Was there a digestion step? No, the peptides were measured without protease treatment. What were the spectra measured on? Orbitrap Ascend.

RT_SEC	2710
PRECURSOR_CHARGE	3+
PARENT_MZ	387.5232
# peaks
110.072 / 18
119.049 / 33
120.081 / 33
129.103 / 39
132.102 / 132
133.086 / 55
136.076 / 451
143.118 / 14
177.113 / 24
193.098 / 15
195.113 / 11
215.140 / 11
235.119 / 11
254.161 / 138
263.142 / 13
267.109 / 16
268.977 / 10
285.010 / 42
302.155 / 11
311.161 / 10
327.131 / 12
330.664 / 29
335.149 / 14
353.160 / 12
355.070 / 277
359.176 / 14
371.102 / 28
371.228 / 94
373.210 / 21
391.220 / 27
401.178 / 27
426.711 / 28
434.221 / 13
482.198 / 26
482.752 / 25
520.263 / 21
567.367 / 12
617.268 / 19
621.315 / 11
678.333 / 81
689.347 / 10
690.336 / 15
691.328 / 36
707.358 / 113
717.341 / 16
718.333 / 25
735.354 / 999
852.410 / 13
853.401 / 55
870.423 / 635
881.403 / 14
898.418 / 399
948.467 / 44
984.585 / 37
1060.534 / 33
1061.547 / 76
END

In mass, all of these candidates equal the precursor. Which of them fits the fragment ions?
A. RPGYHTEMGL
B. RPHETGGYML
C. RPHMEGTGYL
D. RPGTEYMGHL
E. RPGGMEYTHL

Option B.

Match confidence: confident, 99%
Interpreted peaks: 110.072 imm. H; 132.102 y1; 136.076 imm. Y; 235.119 internal-PH; 254.161 b2; 263.142 y2; 267.109 internal-HE; 302.155 b5-H2O++; 311.161 b5++; 330.664 b6-H2O++; 359.176 b7-H2O++; 373.210 b3-H2O; 391.220 b3; 520.263 b4; 621.315 b5; 678.333 b6; 707.358 a7; 717.341 b7-H2O; 718.333 b7-NH3; 735.354 b7; 870.423 a8; 898.418 b8